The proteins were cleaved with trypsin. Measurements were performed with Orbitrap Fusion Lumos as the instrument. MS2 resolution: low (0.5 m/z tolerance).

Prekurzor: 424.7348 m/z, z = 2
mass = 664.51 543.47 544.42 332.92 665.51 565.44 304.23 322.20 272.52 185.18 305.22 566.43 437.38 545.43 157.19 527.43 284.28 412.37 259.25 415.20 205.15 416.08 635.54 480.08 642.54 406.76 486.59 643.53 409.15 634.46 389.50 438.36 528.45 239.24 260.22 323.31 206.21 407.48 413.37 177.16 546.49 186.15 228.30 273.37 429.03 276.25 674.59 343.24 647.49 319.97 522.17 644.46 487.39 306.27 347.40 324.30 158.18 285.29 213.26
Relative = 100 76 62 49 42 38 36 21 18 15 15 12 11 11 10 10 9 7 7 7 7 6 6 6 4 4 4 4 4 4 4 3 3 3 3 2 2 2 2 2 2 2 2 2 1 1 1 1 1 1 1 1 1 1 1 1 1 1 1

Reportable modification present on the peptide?
Negative.

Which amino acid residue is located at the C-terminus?
It is arginine (R).

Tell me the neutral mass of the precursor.
Computed: 847.455 Da. Method: (m/z − 1.00728) × 2.

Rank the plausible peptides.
{"AIVQDFR": "99%"}

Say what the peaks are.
{"664.51": "y5", "332.92": "y5 2+", "665.51": "y5 isotope", "565.44": "y4", "304.23": "y2-H2O", "322.20": "y2", "185.18": "b2", "566.43": "y4 isotope", "437.38": "y3", "157.19": "y1-H2O or a2", "527.43": "b5", "284.28": "b3", "412.37": "b4", "389.50": "y6 2+", "438.36": "y3 isotope", "528.45": "b5 isotope", "413.37": "b4 isotope"}

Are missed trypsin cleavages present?
None.

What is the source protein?
NADH:flavin oxidoreductase/NADH oxidase N-terminal domain-containing protein (SELMODRAFT_270843, D8RGM8), residues 168 to 174; the same sequence is also encoded elsewhere (other genes: 1).